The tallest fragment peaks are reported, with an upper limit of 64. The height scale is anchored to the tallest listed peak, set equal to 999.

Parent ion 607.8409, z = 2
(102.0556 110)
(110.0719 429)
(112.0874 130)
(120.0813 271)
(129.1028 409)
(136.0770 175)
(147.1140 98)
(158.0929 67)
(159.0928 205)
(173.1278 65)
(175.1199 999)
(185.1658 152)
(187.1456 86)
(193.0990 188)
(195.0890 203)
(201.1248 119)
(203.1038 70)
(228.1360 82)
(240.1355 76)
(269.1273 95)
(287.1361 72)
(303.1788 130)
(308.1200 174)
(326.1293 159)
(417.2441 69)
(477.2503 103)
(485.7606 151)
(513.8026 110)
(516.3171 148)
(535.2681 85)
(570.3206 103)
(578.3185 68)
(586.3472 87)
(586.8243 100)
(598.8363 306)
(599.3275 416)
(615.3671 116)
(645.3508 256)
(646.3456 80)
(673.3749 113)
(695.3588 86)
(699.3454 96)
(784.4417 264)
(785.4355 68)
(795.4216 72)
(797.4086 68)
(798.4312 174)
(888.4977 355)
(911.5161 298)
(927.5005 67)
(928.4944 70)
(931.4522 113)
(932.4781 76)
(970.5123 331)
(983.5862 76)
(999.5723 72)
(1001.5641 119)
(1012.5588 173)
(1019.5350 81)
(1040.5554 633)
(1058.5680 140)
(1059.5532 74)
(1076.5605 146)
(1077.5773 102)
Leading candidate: GGIWREVLER, high
Mods: none
Chemical formula: C54H87N17O15
Matched intensity: 47%
Backbone bonds with an ion: 6 of 9
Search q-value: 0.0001
From protein: P-type Ca(2+) transporter (DEACI_0138, A0A8S0W547)
Position in protein: 448-457
Neutral mass: 1213.667 Da
Residues whose order the peaks leave open: G1-I3, W4-R5
Interpreted peaks:
(102.0556 110) imm. E
(110.0719 429) n/a
(112.0874 130) imm. R-NH3
(120.0813 271) n/a
(129.1028 409) n/a
(136.0770 175) n/a
(147.1140 98) n/a
(158.0929 67) y1-NH3
(159.0928 205) imm. W
(173.1278 65) n/a
(175.1199 999) y1
(185.1658 152) n/a
(187.1456 86) n/a
(193.0990 188) n/a
(195.0890 203) n/a
(201.1248 119) n/a
(203.1038 70) n/a
(228.1360 82) b3
(240.1355 76) n/a
(269.1273 95) n/a
(287.1361 72) y2-NH3
(303.1788 130) n/a
(308.1200 174) n/a
(326.1293 159) n/a
(417.2441 69) y3
(477.2503 103) n/a
(485.7606 151) y7-NH3 2+
(513.8026 110) n/a
(516.3171 148) y4
(535.2681 85) n/a
(570.3206 103) b5
(578.3185 68) n/a
(586.3472 87) n/a
(586.8243 100) n/a
(598.8363 306) prec-H2O 2+
(599.3275 416) prec-NH3 2+
(615.3671 116) n/a
(645.3508 256) y5
(646.3456 80) n/a
(673.3749 113) n/a
(695.3588 86) n/a
(699.3454 96) n/a
(784.4417 264) y6-NH3
(785.4355 68) n/a
(795.4216 72) n/a
(797.4086 68) n/a
(798.4312 174) b7
(888.4977 355) n/a
(911.5161 298) b8
(927.5005 67) n/a
(928.4944 70) n/a
(931.4522 113) n/a
(932.4781 76) n/a
(970.5123 331) y7-NH3
(983.5862 76) n/a
(999.5723 72) n/a
(1001.5641 119) n/a
(1012.5588 173) a9
(1019.5350 81) n/a
(1040.5554 633) b9
(1058.5680 140) n/a
(1059.5532 74) n/a
(1076.5605 146) n/a
(1077.5773 102) n/a
Likely co-fragmented peptide: HGMPLFLDGAR/2 at m/z 607.31, with b2 at 195.0890; y3 at 303.1788; b3 at 326.1293; y8 at 888.4977; y9 at 1019.5350; y10 at 1076.5605

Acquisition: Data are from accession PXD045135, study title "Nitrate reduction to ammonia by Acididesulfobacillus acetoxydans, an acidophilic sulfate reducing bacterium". The biological material was derived from Acididesulfobacillus acetoxydans. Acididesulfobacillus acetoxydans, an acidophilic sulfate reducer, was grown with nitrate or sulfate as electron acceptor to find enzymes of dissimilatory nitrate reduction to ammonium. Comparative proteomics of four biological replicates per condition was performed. Sample details: strain: DSM 29876; material: cells; medium: anoxic basal medium with glycerol and yeast extract; time: mid-exponential phase; treatment: sulfate as electron acceptor (20 mM sulfate). Digestion was done with trypsin. Spectra were recorded on Orbitrap Exploris 480 using HCD fragmentation.